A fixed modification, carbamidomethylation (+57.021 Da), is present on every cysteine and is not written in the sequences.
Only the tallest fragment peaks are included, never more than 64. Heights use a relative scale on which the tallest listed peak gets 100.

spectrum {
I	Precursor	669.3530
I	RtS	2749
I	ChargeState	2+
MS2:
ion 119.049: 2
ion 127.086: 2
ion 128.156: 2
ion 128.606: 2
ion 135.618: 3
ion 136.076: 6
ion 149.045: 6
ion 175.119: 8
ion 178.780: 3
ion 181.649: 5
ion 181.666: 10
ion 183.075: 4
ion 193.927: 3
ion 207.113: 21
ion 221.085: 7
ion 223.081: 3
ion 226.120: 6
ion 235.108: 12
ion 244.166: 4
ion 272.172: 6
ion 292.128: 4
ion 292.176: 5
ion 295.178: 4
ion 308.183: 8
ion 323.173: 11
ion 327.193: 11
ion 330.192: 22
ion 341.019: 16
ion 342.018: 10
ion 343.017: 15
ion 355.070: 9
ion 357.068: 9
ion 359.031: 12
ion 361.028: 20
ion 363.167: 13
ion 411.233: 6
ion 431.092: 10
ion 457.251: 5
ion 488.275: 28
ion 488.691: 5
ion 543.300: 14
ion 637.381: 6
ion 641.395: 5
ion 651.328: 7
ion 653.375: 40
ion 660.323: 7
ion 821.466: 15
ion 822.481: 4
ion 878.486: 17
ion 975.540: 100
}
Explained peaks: 175.119 y1; 272.172 y2; 653.375 y6; 327.193 y6++; 821.466 y8; 411.233 y8++; 878.486 y9; 975.540 y10; 488.275 y10++; 235.108 b2; 363.167 b3; 207.113 a2; 226.120 int QP; 292.128 int YQ; 323.173 int PGPA; 136.076 Y immonium
Proposed peptide: AYQPGPAPAVNPR (prob. 99%)
Modifications: none; Molecular formula: C60H92N18O17; Theoretical neutral mass: 1336.6888 Da; Precursor error: +2.0 ppm; Share of listed intensity explained: 55%; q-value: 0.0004; Source protein: SL1278 acyltransferase Chp1 (chp1, O07801); Protein positions: 323-335; Neutral mass: 1336.691 Da

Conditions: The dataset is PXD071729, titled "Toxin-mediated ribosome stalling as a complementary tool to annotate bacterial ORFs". Derived from Mycobacterium tuberculosis H37Rv. The digesting enzyme was trypsin. Instrument for these spectra: Orbitrap Eclipse.